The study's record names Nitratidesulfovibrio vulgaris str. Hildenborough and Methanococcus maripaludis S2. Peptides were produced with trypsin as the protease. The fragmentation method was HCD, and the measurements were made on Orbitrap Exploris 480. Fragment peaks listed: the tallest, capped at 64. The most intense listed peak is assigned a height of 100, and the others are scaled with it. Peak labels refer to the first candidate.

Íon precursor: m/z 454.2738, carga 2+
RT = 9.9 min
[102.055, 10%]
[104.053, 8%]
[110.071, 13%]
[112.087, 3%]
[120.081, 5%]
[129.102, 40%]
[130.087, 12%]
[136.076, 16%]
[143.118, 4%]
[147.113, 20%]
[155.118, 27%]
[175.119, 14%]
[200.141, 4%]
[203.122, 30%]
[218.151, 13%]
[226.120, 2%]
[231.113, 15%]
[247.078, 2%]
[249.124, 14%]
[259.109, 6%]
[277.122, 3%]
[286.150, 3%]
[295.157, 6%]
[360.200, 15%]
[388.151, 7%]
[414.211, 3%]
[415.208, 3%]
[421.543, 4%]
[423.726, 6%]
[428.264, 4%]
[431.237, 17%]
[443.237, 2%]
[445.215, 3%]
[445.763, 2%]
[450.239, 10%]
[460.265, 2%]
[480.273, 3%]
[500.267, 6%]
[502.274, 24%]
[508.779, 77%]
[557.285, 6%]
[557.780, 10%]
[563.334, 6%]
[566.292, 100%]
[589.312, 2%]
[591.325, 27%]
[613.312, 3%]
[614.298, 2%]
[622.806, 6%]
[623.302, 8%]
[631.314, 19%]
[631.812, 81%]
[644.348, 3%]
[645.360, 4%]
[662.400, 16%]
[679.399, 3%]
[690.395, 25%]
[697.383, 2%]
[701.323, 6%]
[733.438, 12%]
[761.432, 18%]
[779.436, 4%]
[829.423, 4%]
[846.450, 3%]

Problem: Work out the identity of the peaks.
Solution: 147.11 y1, 218.15 y2, 428.26 b4, 591.33 b5, 690.40 b6, 761.43 b7, 129.10 y1-H2O, 130.09 y1-NH3, 200.14 y2-H2O, 563.33 a5, 662.40 a6, 733.44 a7, 445.76 prec-NH3(2+), 112.09 Imm-R-NH3, 136.08 Imm-Y

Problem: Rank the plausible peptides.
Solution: RLASYVAK
Est. probability: 95%
Also possible: none

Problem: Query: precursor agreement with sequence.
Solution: The computed m/z is 454.2716; the error is therefore +4.8 ppm.

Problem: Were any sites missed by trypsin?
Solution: The peptide has 1, after R1.

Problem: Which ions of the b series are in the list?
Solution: b4, b5, b6 and b7.